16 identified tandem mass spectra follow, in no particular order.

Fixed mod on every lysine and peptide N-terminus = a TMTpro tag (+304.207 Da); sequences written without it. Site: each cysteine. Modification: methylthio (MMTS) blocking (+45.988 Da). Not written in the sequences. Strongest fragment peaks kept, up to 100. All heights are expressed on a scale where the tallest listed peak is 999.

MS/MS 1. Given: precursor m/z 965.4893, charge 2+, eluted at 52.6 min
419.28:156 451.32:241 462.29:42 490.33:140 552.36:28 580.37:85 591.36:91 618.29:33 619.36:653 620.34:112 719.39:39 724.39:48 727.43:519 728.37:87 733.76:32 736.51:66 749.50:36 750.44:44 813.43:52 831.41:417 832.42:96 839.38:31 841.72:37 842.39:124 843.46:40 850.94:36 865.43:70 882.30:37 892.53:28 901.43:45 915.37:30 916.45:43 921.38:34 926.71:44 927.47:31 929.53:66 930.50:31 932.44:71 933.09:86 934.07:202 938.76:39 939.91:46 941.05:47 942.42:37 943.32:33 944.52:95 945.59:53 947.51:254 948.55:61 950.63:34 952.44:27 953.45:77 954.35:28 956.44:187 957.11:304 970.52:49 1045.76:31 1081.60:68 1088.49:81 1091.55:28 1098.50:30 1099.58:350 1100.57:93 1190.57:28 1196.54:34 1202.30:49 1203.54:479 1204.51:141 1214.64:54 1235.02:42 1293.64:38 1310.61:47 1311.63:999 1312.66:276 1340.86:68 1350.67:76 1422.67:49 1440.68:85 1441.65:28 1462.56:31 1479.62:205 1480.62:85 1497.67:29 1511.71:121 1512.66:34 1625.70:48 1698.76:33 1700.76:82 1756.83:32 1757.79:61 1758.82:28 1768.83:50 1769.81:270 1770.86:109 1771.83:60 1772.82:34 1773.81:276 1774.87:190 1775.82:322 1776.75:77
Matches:
* NAEPDEQDFEK	very high, 99%
Bond coverage: 10 of 10
Identified fragments:
b1: 419.28
y1: 451.32
a2: 462.29
b2: 490.33
y2: 580.37
a3: 591.36
b3: 619.36
b3 13C: 620.34
y3: 727.43
y3 13C: 728.37
b5-H2O: 813.43
b5: 831.41
b5 13C: 832.42
y4: 842.39
y4 13C: 843.46
a6: 932.44
b6-H2O: 942.42
y5-H2O: 952.44
y5-NH3: 953.45
y5-NH3 13C: 954.35
prec-H2O²⁺: 956.44
y5: 970.52
y6-H2O: 1081.60
b7: 1088.49
y6: 1099.58
y6 13C: 1100.57
y7-H2O: 1196.54
b8: 1203.54
b8 13C: 1204.51
y7: 1214.64
y8-H2O: 1293.64
y8: 1311.63
y8 13C: 1312.66
b9: 1350.67
y9-H2O: 1422.67
y9: 1440.68
y9 13C: 1441.65
b10-NH3: 1462.56
b10: 1479.62
b10 13C: 1480.62
y10: 1511.71
y10 13C: 1512.66

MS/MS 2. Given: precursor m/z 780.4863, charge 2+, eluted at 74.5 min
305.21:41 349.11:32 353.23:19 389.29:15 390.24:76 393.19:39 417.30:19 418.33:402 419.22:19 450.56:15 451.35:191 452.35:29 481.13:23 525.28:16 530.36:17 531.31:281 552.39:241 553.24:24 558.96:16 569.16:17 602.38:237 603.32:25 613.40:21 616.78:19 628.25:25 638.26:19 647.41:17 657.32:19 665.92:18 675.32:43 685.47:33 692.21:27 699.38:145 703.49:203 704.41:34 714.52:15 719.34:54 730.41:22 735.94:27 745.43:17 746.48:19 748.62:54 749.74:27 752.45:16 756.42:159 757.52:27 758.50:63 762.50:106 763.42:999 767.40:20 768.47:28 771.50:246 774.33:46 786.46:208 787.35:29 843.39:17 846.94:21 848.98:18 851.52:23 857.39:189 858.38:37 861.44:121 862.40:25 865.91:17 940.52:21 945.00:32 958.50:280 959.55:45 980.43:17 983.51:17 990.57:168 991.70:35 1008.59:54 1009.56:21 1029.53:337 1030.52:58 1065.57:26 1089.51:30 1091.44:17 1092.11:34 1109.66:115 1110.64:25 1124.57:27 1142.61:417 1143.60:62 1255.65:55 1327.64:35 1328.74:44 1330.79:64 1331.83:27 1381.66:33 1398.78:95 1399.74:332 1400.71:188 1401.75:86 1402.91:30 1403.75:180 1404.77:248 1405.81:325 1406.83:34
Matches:
* LLATASFTK	very high, 99%
Bond coverage: 8 of 8
Identified fragments:
a1: 390.24
b1: 418.33
b1 13C: 419.22
y1: 451.35
y1 13C: 452.35
b2: 531.31
y2: 552.39
y2 13C: 553.24
b3: 602.38
b3 13C: 603.32
b4-H2O: 685.47
y3: 699.38
b4: 703.49
b4 13C: 704.41
b5-H2O: 756.42
b5-H2O 13C: 757.52
y4-H2O: 768.47
prec-H2O²⁺: 771.50
b5: 774.33
y4: 786.46
y4 13C: 787.35
y5: 857.39
y5 13C: 858.38
b6: 861.44
b6 13C: 862.40
y6-H2O: 940.52
y6: 958.50
y6 13C: 959.55
b7-H2O: 990.57
b7-H2O 13C: 991.70
b7: 1008.59
b7 13C: 1009.56
y7: 1029.53
y7 13C: 1030.52
b8: 1109.66
b8 13C: 1110.64
y8-H2O: 1124.57
y8: 1142.61
y8 13C: 1143.60

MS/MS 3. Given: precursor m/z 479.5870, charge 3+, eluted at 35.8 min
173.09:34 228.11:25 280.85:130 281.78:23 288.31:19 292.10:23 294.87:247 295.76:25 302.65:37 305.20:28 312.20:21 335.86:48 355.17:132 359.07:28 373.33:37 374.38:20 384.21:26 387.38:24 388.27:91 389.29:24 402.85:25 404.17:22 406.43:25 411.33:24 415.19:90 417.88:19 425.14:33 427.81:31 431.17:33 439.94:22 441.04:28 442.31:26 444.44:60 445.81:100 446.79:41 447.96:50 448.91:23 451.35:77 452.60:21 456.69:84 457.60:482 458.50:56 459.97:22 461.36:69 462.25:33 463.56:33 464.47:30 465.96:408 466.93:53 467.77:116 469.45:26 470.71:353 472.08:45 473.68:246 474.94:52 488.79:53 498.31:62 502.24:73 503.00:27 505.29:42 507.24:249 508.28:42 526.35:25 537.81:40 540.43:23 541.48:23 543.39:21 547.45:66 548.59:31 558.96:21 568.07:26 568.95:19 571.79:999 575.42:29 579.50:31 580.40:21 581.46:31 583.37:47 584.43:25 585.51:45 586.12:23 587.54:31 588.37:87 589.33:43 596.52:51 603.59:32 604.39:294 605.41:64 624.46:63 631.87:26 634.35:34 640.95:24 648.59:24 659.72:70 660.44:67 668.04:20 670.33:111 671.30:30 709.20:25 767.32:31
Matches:
* SDPYSTGHLR	very high, 99%
Bond coverage: 5 of 9
Identified fragments:
y3: 425.14
y8-H2O²⁺: 456.69
y8²⁺: 465.96
prec-H2O³⁺: 473.68
b2: 507.24
b2 13C: 508.28
y5: 583.37
b3: 604.39
b3 13C: 605.41
y6: 670.33
y6 13C: 671.30
b4: 767.32

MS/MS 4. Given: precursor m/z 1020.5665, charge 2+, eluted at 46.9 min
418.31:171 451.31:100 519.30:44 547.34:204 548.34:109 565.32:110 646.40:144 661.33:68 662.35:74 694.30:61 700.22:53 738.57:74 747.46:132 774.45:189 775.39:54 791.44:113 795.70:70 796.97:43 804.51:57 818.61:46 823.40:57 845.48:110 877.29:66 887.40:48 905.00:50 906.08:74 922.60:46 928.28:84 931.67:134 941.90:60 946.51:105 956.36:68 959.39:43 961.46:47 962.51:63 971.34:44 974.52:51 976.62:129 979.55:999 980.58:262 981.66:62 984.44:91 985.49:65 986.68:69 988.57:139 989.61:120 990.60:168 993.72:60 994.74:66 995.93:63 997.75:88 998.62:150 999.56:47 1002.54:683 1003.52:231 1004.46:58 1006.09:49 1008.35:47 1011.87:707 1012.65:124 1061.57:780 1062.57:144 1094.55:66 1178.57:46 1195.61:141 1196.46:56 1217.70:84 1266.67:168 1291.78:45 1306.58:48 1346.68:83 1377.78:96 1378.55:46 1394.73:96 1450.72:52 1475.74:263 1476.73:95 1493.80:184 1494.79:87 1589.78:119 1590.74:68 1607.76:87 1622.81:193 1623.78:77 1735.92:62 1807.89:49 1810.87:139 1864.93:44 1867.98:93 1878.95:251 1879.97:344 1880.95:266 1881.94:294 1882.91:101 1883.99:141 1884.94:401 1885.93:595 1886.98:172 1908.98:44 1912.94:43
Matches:
* LEVQATDREENK	very high, 99%
Bond coverage: 11 of 11
Identified fragments:
b1: 418.31
y1: 451.31
a2: 519.30
b2: 547.34
y2: 565.32
b3: 646.40
y3: 694.30
y10²⁺: 747.46
b4: 774.45
b4 13C: 775.39
y4: 823.40
b5: 845.48
b6: 946.51
y5-H2O: 961.46
y5-NH3: 962.51
y5: 979.55
y5 13C: 980.58
prec-H2O²⁺: 1011.87
b7: 1061.57
b7 13C: 1062.57
y6: 1094.55
y7-NH3: 1178.57
y7: 1195.61
y7 13C: 1196.46
b8: 1217.70
y8: 1266.67
b9: 1346.68
y9-NH3: 1377.78
y9: 1394.73
b10: 1475.74
y10: 1493.80
y10 13C: 1494.79
b11: 1589.78
b11 13C: 1590.74
y11: 1622.81
y11 13C: 1623.78

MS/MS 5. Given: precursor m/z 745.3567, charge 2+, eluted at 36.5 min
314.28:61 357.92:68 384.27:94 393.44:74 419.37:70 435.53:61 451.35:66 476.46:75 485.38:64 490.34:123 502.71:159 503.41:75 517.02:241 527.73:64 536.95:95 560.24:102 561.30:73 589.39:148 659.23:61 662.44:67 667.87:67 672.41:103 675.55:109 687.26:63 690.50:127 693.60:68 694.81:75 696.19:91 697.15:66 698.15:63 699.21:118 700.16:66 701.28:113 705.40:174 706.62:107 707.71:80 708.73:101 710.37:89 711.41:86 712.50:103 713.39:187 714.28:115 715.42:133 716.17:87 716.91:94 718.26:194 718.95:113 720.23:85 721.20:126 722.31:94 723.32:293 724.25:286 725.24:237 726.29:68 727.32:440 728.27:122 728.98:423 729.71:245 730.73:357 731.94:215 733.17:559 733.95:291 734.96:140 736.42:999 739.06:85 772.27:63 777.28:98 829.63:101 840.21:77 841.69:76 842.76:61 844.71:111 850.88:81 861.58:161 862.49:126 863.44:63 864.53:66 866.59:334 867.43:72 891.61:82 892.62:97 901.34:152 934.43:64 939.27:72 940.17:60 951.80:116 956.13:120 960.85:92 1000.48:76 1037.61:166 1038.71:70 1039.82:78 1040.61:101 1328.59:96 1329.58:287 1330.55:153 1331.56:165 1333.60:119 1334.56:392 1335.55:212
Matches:
* GQVTSSCSSQR	high, 90%
Bond coverage: 5 of 10
Identified fragments:
y8²⁺: 451.35
b2: 490.34
b3: 589.39
a4: 662.44
b4-H2O: 672.41
b4: 690.50
y6: 713.39
prec-H2O²⁺: 736.42
b5: 777.28
b6: 864.53
y8: 901.34
y9: 1000.48

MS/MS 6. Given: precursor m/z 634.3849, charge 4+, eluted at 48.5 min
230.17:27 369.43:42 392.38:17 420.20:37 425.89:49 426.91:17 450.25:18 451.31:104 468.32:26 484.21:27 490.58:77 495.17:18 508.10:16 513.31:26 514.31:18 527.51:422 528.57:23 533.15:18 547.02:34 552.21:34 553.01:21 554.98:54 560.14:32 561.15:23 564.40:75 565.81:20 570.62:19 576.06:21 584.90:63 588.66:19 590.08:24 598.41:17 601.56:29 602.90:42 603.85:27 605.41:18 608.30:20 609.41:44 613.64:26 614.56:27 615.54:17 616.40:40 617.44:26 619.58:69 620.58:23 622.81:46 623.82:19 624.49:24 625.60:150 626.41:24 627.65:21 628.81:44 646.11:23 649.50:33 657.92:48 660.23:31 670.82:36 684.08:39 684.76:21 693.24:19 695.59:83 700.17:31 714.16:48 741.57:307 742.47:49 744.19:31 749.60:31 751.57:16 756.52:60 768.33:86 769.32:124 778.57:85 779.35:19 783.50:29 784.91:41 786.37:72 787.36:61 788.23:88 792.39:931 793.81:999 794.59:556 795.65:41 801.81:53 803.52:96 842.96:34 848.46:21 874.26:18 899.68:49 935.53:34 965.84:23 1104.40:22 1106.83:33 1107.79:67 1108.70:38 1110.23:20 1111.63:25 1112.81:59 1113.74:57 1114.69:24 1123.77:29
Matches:
* KLEEEEDGKLK	very high, 99%
Bond coverage: 4 of 10
Identified fragments:
y1: 451.31
y4²⁺: 527.51
y2: 564.40
b10³⁺: 695.59
b7²⁺: 741.57
y8²⁺: 778.57

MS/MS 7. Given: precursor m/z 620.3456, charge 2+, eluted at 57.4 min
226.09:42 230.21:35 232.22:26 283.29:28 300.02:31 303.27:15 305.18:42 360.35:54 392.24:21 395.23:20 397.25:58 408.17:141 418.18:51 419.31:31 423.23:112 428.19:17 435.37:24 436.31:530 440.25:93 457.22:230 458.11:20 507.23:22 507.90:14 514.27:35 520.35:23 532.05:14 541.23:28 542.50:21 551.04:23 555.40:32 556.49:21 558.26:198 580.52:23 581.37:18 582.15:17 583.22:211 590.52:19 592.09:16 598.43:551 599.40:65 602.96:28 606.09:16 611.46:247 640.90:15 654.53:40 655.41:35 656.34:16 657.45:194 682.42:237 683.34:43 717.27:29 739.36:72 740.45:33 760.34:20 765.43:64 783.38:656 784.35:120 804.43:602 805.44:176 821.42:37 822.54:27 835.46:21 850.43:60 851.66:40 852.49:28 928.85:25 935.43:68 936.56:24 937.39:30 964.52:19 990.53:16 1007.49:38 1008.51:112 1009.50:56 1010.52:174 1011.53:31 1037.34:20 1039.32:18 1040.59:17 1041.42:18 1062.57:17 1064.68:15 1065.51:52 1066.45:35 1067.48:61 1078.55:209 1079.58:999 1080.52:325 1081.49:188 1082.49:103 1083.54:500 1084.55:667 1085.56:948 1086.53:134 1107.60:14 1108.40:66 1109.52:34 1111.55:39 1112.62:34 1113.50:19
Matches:
* MFVTPGAGR	very high, 99%
Bond coverage: 6 of 8
Identified fragments:
y2: 232.22
a1: 408.17
b1: 436.31
y5-NH3: 440.25
y5: 457.22
y5 13C: 458.11
y6-NH3: 541.23
a2: 555.40
y6: 558.26
b2: 583.22
prec-H2O²⁺: 611.46
y7: 657.45
b3: 682.42
b3 13C: 683.34
b4-H2O: 765.43
b4: 783.38
b4 13C: 784.35
y8: 804.43
y8 13C: 805.44
b7: 1008.51
b7 13C: 1009.50
b8: 1065.51
b8 13C: 1066.45

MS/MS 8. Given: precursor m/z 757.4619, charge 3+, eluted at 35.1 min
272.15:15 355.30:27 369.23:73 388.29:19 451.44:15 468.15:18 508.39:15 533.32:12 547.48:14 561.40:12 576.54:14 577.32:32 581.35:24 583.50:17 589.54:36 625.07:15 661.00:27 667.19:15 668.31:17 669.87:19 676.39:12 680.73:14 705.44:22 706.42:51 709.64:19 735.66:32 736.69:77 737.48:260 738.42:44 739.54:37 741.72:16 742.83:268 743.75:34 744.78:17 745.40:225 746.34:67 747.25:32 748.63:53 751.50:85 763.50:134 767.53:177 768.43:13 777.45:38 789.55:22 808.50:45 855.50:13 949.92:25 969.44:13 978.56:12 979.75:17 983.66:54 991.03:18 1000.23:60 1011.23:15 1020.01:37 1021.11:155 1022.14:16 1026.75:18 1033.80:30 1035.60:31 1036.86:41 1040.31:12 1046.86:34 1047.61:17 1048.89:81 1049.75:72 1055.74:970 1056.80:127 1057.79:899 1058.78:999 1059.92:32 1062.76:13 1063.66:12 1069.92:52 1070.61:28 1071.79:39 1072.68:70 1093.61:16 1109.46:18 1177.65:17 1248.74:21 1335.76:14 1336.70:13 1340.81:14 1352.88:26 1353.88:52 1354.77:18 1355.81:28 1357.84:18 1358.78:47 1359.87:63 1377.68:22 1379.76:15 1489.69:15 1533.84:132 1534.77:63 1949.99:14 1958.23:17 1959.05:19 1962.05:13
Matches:
* KPTSAKPSSTTPR	very high, 99%
Bond coverage: 7 of 12
Identified fragments:
y3-H2O: 355.30
b1²⁺: 369.23
y8²⁺: 589.54
b1: 737.48
b1 13C: 738.42
y7: 745.40
y7 13C: 746.34
prec-H2O³⁺: 751.50
b6²⁺: 763.50
y12²⁺: 767.53
b10²⁺: 949.92
b11²⁺: 1000.23
b12²⁺: 1048.89
y9: 1248.74
y12: 1533.84
y12 13C: 1534.77

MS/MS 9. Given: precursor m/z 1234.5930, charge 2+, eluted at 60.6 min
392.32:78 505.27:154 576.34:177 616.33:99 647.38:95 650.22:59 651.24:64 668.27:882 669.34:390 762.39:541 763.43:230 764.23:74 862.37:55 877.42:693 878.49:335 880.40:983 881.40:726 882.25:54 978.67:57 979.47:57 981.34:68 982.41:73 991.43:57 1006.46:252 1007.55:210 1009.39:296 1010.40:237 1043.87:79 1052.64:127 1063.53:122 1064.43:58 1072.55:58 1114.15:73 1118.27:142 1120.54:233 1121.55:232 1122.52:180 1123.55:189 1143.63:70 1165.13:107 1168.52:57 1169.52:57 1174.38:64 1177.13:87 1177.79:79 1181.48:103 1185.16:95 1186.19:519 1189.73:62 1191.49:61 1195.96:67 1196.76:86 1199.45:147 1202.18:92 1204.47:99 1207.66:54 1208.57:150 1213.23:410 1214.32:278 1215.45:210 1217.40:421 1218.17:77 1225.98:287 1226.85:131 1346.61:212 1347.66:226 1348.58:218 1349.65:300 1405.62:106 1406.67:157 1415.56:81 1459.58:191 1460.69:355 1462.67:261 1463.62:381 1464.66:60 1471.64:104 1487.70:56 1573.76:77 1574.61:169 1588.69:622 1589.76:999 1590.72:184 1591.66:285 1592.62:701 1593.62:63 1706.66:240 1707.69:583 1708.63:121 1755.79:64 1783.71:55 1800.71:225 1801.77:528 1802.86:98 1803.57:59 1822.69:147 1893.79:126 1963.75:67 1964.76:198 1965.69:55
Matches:
* SLAADDEGGPELEPDYGTATR	very high, 99%
Bond coverage: 14 of 20
Identified fragments:
b1: 392.32
b2 or y5: 505.27
b3: 576.34
b4: 647.38
y6-H2O: 650.22
y6-NH3: 651.24
y6: 668.27
y6 13C: 669.34
b5: 762.39
b5 13C: 763.43
y8-H2O: 862.37
b6: 877.42
b6 13C: 878.49
y8: 880.40
y19²⁺: 982.41
y9-H2O: 991.43
b7: 1006.46
y9: 1009.39
y9 13C: 1010.40
b8: 1063.53
b8 13C: 1064.43
b9: 1120.54
y10: 1122.52
b10-H2O: 1199.45
b10: 1217.40
b11: 1346.61
y12: 1348.58
y13: 1405.62
b12: 1459.58
y14: 1462.67
y15-H2O: 1573.76
y15-NH3: 1574.61
b13: 1588.69
y15: 1591.66
y16: 1706.66
b15: 1800.71
y17-H2O: 1803.57

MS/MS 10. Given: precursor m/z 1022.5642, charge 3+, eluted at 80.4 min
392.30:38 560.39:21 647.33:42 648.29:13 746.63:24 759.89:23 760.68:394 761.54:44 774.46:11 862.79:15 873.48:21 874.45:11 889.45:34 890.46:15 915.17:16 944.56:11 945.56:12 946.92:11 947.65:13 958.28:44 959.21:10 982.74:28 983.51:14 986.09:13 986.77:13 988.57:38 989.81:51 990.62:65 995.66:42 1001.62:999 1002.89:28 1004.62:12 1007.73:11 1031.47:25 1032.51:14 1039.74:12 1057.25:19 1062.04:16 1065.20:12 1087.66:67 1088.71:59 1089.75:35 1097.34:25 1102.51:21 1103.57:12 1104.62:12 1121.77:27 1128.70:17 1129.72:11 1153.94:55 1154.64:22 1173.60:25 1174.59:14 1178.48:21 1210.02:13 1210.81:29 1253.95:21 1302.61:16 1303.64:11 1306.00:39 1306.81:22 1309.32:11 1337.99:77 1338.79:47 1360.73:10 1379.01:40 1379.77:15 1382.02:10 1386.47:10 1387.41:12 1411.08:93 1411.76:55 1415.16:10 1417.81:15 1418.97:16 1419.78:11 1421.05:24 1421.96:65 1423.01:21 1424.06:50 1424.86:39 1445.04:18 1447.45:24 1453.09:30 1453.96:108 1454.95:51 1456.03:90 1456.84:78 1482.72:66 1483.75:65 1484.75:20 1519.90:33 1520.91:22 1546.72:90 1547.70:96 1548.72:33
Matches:
* SPASIEVVKPM(+15.99)EAASAILSQADAR	very high, 99%
Bond coverage: 10 of 23
Identified fragments:
b1: 392.30
y8: 873.48
y8 13C: 874.45
b6: 889.45
b6 13C: 890.46
b13²⁺: 982.74
b7: 988.57
y10: 1031.47
y10 13C: 1032.51
b8: 1087.66
b8 13C: 1088.71
b16²⁺: 1097.34
y11: 1102.51
y11 13C: 1103.57
y12: 1173.60
y12 13C: 1174.59
y23²⁺: 1337.99
b22²⁺: 1411.08
b9: 1519.90
b9 13C: 1520.91
y15: 1546.72
y15 13C: 1547.70

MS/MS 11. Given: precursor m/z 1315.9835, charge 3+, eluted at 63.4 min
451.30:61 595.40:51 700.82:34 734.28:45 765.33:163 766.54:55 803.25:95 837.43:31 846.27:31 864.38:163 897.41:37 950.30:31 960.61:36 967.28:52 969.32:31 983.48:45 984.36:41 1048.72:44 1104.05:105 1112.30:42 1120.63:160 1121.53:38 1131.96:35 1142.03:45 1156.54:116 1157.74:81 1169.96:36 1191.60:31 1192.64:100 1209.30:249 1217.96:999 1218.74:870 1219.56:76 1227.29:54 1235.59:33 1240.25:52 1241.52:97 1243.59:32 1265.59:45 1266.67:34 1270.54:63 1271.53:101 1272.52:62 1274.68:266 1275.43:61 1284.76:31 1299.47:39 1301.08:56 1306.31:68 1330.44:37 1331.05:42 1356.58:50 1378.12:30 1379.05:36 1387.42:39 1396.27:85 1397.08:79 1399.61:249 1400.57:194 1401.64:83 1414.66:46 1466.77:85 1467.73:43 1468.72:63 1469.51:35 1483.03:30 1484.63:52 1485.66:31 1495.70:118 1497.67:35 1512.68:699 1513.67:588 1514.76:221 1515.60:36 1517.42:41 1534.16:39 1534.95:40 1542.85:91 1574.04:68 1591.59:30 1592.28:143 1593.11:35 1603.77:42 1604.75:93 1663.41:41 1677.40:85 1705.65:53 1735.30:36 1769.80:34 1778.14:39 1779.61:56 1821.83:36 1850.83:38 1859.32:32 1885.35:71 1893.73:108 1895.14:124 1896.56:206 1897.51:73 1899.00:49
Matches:
* SGNSDVYENEIPGGQYTNLHFQAHSMGLGSK	very high, 99%
Bond coverage: 13 of 30
Identified fragments:
y1: 451.30
y3: 595.40
b5: 765.33
b6: 864.38
y7: 983.48
y8: 1120.63
y8 13C: 1121.53
b8: 1156.54
y9: 1191.60
y20²⁺: 1217.96
b9: 1270.54
b22²⁺: 1378.12
b10: 1399.61
b10 13C: 1400.57
y11: 1466.77
y11 13C: 1467.73
b11-NH3: 1495.70
b11: 1512.68
b11 13C: 1513.67
y12: 1603.77

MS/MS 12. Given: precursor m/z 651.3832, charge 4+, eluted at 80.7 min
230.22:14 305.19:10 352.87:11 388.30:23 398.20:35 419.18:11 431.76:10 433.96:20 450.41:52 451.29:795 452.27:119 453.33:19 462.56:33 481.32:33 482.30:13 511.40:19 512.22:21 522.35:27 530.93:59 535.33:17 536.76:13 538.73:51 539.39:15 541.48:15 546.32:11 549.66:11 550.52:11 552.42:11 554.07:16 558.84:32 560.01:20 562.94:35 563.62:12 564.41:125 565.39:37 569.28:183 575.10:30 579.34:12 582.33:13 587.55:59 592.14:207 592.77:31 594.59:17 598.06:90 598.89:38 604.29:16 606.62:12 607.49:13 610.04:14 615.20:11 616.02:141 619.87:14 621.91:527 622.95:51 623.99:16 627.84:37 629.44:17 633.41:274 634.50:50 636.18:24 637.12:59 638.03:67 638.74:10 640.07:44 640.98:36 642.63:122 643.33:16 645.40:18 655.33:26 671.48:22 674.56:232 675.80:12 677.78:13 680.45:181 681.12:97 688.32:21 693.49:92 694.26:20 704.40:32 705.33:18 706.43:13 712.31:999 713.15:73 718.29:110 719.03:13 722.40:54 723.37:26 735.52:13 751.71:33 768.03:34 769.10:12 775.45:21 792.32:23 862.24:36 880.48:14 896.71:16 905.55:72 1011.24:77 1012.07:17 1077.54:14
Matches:
* EKPLPVICSTSAASLK	very high, 99%
Bond coverage: 6 of 15
Identified fragments:
y1: 451.29
y1 13C: 452.27
y2: 564.41
y2 13C: 565.39
y3-H2O: 633.41
y3-H2O 13C: 634.50
b7²⁺: 693.49
y4-H2O: 704.40
y4-H2O 13C: 705.33
y4: 722.40
y4 13C: 723.37
b8²⁺: 768.03
y5-H2O: 775.45
b11²⁺: 905.55

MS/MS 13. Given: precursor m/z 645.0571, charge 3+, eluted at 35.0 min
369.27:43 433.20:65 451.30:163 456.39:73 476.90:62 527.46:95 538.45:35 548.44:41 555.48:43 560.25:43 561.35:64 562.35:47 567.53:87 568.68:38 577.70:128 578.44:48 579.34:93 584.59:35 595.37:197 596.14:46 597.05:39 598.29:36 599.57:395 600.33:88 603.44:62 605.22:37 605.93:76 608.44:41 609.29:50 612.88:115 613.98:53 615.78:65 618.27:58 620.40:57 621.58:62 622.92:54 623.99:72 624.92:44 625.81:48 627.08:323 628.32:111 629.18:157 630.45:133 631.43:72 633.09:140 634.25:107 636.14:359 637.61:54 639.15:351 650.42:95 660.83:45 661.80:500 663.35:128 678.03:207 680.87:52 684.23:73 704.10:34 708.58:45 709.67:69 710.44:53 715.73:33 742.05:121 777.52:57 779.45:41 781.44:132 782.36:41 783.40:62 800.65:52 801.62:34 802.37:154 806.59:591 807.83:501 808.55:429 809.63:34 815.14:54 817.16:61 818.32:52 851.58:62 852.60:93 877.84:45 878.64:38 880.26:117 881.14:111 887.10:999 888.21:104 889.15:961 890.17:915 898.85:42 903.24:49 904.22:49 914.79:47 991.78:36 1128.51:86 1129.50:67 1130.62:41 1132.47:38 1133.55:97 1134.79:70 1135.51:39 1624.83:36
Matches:
* KQSTTEAQK	high, 90%
Bond coverage: 5 of 8
Identified fragments:
y1: 451.30
b4²⁺: 527.46
y2-H2O: 561.35
b5²⁺: 577.70
y2: 579.34
prec-H2O³⁺: 639.15
y3: 650.42
b7²⁺: 678.03
b8²⁺: 742.05
y4: 779.45
y5: 880.26

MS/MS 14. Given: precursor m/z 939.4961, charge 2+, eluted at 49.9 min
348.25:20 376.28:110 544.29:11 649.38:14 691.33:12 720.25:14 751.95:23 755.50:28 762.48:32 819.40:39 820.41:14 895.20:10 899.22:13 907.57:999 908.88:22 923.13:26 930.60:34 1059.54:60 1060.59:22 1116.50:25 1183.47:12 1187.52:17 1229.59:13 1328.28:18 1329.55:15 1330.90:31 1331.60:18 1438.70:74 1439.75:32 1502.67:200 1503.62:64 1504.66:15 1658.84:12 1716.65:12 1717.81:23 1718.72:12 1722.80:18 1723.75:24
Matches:
* APAM(+15.99)QPAEIQFAQR	very high, 99%
Bond coverage: 6 of 13
Identified fragments:
a1: 348.25
b1: 376.28
b3: 544.29
y5: 649.38
b4: 691.33
y13²⁺: 751.95
y6: 762.48
b5: 819.40
b5 13C: 820.41
prec-H2O²⁺: 930.60
y9: 1059.54
y9 13C: 1060.59
b8: 1116.50
b9: 1229.59
y13: 1502.67
y13 13C: 1503.62

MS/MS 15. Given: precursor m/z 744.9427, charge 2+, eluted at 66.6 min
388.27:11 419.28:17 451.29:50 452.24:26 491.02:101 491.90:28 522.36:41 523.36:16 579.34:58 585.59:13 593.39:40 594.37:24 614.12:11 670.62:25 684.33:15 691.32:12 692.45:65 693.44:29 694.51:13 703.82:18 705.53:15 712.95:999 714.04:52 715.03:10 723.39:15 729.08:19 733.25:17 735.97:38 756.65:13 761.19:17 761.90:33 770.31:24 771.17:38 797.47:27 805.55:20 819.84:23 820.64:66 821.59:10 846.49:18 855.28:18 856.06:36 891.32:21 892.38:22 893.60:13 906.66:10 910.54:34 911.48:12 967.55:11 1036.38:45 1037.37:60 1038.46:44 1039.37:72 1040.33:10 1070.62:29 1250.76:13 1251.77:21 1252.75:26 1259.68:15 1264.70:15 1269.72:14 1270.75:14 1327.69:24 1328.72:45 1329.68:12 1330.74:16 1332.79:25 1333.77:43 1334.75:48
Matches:
* M(+15.99)MTILGAK	high, 85%
Bond coverage: 6 of 7
Identified fragments:
y1: 451.29
b1: 452.24
y2: 522.36
y2 13C: 523.36
y3: 579.34
y4: 692.45
y4 13C: 693.44
prec-H2O²⁺: 735.97
b4: 797.47
y5: 805.55
b5-H2O: 892.38
b5: 910.54
b5 13C: 911.48

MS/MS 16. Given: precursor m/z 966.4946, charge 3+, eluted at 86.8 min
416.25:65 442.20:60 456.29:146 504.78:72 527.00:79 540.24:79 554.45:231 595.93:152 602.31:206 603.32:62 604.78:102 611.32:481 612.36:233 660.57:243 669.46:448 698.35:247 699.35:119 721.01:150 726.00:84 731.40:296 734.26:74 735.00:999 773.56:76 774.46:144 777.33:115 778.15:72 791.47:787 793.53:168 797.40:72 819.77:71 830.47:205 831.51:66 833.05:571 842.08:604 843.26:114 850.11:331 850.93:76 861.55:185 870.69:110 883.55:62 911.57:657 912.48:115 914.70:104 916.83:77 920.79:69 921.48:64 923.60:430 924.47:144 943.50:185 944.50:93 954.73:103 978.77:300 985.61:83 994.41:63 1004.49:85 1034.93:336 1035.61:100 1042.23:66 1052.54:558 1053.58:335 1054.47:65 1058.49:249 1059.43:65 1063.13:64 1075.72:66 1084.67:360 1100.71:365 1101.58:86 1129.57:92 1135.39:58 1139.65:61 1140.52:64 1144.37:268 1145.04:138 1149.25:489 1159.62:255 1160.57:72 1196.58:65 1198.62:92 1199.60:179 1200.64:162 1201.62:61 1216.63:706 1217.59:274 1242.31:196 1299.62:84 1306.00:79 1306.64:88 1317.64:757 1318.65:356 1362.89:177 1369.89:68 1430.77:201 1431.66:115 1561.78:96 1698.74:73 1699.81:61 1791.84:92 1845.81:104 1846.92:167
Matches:
* EFNFPEAGSSSGALFPSAVSPPELR	high, 90%
Bond coverage: 9 of 24
Identified fragments:
y10²⁺: 527.00
y5: 611.32
y5 13C: 612.36
y6: 698.35
y6 13C: 699.35
y14²⁺: 721.01
b13²⁺: 793.53
y7: 797.40
b14²⁺: 850.11
b5-H2O: 921.48
b15²⁺: 923.60
y10-NH3: 1035.61
b18-H2O²⁺: 1042.23
y10: 1052.54
y10 13C: 1053.58
b19²⁺: 1100.71
b7: 1139.65
b20²⁺: 1144.37
b8: 1196.58
y11: 1199.60
y11 13C: 1200.64
b14: 1698.74
b14 13C: 1699.81
b15: 1845.81

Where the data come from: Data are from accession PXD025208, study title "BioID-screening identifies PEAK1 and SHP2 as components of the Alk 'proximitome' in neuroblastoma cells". The sample was prepared from Homo sapiens. Conditions of this sample: strain: neuroblastoma cell line expressing inducible ALK-BirA*; material: cells; extract: streptavidin pull-down of biotinylated proteins. Proteins were subjected to digestion with trypsin. Spectra were acquired by CID fragmentation; the instrument was Orbitrap Fusion Lumos. Fragment masses are of low resolution, good to about 0.5 m/z.